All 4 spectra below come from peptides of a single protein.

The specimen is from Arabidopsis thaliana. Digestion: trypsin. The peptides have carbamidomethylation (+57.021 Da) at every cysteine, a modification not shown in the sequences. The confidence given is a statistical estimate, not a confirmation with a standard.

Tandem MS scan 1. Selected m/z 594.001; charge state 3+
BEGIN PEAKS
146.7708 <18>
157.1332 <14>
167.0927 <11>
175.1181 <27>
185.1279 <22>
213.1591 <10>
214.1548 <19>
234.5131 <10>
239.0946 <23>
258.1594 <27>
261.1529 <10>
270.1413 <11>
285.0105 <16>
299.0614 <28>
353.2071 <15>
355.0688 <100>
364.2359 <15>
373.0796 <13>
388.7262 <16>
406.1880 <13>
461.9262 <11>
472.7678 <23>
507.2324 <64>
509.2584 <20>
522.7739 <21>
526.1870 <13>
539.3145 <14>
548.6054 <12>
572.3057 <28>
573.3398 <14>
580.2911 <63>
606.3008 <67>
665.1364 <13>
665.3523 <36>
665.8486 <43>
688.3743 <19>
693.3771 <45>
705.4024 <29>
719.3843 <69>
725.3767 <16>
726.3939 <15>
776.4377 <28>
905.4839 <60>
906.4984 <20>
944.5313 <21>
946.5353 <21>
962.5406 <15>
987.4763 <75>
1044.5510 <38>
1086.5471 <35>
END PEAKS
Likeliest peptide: IHIVNQAVSVIVTACR
Confidence: 0.99
Fragment annotation: {"175.1181": "y1", "353.2071": "b6^2", "364.2359": "b3", "388.7262": "b7^2", "406.1880": "y3", "472.7678": "b9-H2O^2", "507.2324": "y4", "606.3008": "y5", "688.3743": "b6-NH3", "705.4024": "b6", "719.3843": "y6", "776.4377": "b7", "905.4839": "y8", "944.5313": "b9-H2O", "962.5406": "b9"}

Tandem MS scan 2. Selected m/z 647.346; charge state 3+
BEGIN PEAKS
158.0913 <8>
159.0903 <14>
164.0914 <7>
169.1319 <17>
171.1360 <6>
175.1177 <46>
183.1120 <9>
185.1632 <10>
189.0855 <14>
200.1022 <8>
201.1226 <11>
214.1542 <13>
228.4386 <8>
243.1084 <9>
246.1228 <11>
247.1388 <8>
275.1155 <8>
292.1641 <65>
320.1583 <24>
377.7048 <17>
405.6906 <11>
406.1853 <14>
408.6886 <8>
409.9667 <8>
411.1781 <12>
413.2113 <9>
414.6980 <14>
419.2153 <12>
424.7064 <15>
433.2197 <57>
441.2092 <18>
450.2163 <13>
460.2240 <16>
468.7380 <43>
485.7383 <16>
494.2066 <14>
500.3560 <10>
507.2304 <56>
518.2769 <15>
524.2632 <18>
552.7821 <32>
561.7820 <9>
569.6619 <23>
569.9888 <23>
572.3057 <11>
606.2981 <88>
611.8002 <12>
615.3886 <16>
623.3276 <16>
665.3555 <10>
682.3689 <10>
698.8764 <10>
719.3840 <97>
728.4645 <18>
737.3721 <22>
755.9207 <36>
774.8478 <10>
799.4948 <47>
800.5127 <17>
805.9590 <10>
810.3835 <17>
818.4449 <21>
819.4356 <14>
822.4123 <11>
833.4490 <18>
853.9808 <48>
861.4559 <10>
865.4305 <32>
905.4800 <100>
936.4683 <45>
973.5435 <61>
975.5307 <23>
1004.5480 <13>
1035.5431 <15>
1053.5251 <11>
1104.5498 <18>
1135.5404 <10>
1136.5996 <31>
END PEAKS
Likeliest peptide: CIHIVNQAVSVIVTACR
Confidence: 0.99
Fragment annotation: {"158.0913": "y1-NH3", "175.1177": "y1", "183.1120": "int. VT-H2O", "200.1022": "int. QA", "201.1226": "int. VT", "243.1084": "int. NQ", "246.1228": "a2", "406.1853": "y3", "411.1781": "b3", "413.2113": "int. VNQA", "424.7064": "b7-NH3^2", "433.2197": "b7^2", "460.2240": "b8-NH3^2", "468.7380": "b8^2", "507.2304": "y4", "518.2769": "b9^2", "524.2632": "b4", "552.7821": "b10-H2O^2", "561.7820": "b10^2", "606.2981": "y5", "623.3276": "b5", "719.3840": "y6", "737.3721": "b6", "818.4449": "y7", "865.4305": "b7", "905.4800": "y8", "936.4683": "b8", "1004.5480": "y9", "1035.5431": "b9", "1104.5498": "b10-H2O"}

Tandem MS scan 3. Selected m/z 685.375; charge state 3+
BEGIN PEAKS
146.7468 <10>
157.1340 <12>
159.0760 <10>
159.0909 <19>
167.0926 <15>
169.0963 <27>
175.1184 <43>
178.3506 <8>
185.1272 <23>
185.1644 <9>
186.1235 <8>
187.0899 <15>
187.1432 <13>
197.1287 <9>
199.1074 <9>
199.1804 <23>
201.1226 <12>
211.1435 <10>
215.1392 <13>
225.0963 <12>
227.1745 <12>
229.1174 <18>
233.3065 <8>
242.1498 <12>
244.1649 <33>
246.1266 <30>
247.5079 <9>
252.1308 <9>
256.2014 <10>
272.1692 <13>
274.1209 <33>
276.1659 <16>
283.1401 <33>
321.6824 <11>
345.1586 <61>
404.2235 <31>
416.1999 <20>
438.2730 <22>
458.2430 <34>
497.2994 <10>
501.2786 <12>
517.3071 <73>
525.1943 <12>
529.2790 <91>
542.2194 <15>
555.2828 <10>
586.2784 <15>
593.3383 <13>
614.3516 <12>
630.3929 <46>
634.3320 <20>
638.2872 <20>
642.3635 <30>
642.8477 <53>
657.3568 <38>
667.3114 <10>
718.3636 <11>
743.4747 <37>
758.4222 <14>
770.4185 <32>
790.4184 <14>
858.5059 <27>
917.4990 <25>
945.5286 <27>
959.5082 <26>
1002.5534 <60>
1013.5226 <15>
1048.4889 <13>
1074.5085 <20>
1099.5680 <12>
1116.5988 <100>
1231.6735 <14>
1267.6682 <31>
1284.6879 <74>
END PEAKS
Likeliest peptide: CLALALQPANGSDILLQTR
Confidence: 0.99
Fragment annotation: {"157.1340": "int. LA-CO", "169.0963": "int. PA", "175.1184": "y1", "185.1272": "int. LA", "199.1804": "int. IL-CO", "201.1226": "int. DI-CO", "227.1745": "int. IL", "229.1174": "int. DI", "242.1498": "int. LQ", "246.1266": "a2", "274.1209": "b2", "276.1659": "y2", "283.1401": "int. PAN", "345.1586": "b3", "404.2235": "y3", "458.2430": "b4", "517.3071": "y4", "529.2790": "b5", "542.2194": "int. PANGSD", "630.3929": "y5", "634.3320": "y12-NH3^2", "642.3635": "b6", "642.8477": "y12^2", "743.4747": "y6", "770.4185": "b7", "790.4184": "y15-NH3^2", "858.5059": "y7", "945.5286": "y8", "1002.5534": "y9", "1099.5680": "y10-NH3", "1116.5988": "y10", "1267.6682": "y12-NH3", "1284.6879": "y12"}

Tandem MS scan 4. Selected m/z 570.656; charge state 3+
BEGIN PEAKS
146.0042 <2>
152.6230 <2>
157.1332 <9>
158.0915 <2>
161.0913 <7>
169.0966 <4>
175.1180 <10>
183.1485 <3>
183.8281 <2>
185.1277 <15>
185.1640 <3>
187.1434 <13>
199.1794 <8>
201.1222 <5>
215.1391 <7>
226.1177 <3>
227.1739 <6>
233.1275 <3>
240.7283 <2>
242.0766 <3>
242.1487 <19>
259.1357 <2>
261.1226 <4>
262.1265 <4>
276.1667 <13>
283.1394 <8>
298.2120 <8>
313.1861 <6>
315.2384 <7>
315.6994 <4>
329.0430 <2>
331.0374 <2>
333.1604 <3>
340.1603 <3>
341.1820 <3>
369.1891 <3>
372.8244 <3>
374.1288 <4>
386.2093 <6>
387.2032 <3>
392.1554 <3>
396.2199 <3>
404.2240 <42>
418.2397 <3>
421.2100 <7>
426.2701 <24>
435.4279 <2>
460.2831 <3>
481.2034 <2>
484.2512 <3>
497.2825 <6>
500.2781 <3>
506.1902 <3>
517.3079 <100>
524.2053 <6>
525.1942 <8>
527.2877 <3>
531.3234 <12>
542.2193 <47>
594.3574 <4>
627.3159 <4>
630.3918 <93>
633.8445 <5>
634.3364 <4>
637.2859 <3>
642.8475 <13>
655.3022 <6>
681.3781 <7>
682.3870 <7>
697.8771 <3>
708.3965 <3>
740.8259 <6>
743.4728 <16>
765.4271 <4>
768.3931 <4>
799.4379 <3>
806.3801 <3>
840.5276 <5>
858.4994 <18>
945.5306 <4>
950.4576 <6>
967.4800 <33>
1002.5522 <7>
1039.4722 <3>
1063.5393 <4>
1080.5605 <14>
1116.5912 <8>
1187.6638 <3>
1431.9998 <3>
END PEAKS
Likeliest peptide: LALQPANGSDILLQTR
Confidence: 0.99
Fragment annotation: {"157.1332": "a2", "158.0915": "y1-NH3", "169.0966": "int. PA", "175.1180": "y1", "185.1277": "b2", "199.1794": "int. IL-CO", "226.1177": "int. QP", "227.1739": "int. IL", "242.1487": "int. LQ", "259.1357": "y2-NH3", "276.1667": "y2", "283.1394": "int. PAN", "298.2120": "b3", "313.1861": "int. ALQ", "315.6994": "y5^2", "340.1603": "int. PANG", "374.1288": "int. NGSD", "386.2093": "y3-H2O", "404.2240": "y3", "426.2701": "b4", "500.2781": "y4-NH3", "517.3079": "y4", "542.2193": "int. PANGSD", "594.3574": "b6", "630.3918": "y5", "633.8445": "y12-H2O^2", "634.3364": "y12-NH3^2", "642.8475": "y12^2", "697.8771": "y13-H2O^2", "708.3965": "b7", "743.4728": "y6", "765.4271": "b8", "858.4994": "y7", "945.5306": "y8", "950.4576": "b10-NH3", "967.4800": "b10", "1002.5522": "y9", "1063.5393": "b11-NH3", "1080.5605": "b11", "1116.5912": "y10"}

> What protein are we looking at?
(thale cress) hypothetical protein (AXX17_At5g56720, A0A178UDG0).

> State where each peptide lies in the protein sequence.
CLALALQPANGSDILLQTR (3-21), LALQPANGSDILLQTR (6-21), CIHIVNQAVSVIVTACR (132-148), IHIVNQAVSVIVTACR (133-148).

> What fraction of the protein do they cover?
In residues: 36 of 646, or 6%.